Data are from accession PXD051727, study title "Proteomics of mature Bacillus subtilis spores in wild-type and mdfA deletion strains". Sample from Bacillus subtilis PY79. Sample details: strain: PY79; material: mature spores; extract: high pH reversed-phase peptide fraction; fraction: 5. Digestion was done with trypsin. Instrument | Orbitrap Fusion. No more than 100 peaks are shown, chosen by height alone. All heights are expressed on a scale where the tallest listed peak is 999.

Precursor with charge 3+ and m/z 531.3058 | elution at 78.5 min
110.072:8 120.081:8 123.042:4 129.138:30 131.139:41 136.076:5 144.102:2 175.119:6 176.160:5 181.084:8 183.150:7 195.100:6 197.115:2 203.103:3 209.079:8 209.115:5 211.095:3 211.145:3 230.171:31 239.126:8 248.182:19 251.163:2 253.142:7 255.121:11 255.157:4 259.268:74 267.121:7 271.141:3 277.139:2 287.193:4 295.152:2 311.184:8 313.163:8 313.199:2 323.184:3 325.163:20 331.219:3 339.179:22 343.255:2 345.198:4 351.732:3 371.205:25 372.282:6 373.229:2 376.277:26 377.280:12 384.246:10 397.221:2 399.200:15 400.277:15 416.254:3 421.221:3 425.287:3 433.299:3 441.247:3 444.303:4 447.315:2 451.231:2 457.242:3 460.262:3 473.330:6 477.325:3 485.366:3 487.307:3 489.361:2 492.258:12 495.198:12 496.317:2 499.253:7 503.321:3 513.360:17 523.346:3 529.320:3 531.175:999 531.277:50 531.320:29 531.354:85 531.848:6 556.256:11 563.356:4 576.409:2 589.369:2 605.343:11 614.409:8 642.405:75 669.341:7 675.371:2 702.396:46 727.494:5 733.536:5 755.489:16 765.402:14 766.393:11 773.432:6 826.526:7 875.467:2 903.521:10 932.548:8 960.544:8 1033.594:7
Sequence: (+229.16)-GIIEIAPLAYM(+15.99)R 0.99
Mods: a TMT 6/10/11-plex tag on the N-terminus and oxidation on M11 | Calculated monoisotopic mass: 1590.9006 Da | Precursor mass error: -3.2 ppm | Backbone bonds with an ion: 9 of 11 | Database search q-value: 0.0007 | Organism: Bacillus subtilis | Residues the ladder does not order: A9-M11
Explained peaks: 175.119 is y1 | 556.256 is y4 | 669.341 is y5 | 766.393 is y6 | 287.193 is b1 | 400.277 is b2 | 513.360 is b3 | 642.405 is b4 | 755.489 is b5 | 826.526 is b6 | 421.221 is y3-CH4SO | 492.258 is y4-CH4SO | 605.343 is y5-CH4SO | 702.396 is y6-CH4SO | 773.432 is y7-CH4SO | 372.282 is a2 | 485.366 is a3 | 614.409 is a4 | 727.494 is a5 | 136.076 is immonium Y | 230.171 is intact tag | 129.138 is reporter | 131.139 is reporter